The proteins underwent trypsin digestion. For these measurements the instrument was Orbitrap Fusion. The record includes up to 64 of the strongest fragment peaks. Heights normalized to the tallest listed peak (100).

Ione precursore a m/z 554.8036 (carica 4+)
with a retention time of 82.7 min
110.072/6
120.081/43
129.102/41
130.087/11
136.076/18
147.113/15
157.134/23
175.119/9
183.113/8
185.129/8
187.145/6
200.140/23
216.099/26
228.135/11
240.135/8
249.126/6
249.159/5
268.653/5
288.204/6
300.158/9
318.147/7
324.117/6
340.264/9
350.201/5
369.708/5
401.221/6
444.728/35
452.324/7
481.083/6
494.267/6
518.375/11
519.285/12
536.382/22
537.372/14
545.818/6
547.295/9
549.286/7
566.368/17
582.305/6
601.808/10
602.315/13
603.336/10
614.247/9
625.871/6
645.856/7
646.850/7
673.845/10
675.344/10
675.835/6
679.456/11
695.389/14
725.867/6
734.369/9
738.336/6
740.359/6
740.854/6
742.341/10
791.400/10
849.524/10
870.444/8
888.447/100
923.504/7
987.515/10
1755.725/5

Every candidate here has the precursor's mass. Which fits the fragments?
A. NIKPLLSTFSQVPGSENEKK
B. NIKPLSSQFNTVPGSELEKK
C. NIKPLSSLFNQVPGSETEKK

Option A: NIKPLLSTFSQVPGSENEKK.

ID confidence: confident, 99%
Peaks accounted for: y1+ = 147.11; y6+ = 734.37; y7+ = 791.40; y8+ = 888.45; y8++ = 444.73; y9+ = 987.52; y9++ = 494.27; y11++ = 601.81; y12++ = 675.34; y13++ = 725.87; b2+ = 228.14; b5+ = 566.37; b6+ = 679.46; y1-H2O+ = 129.10; y1-NH3+ = 130.09; y8-H2O+ = 870.44; y10-H2O++ = 549.29; b8-H2O+ = 849.52; a2+ = 200.14; int. SQ = 216.10; int. TF = 249.13; int. IKPL = 452.32; int. PGSENE = 614.25; F immonium = 120.08; y11++ iso1 = 602.32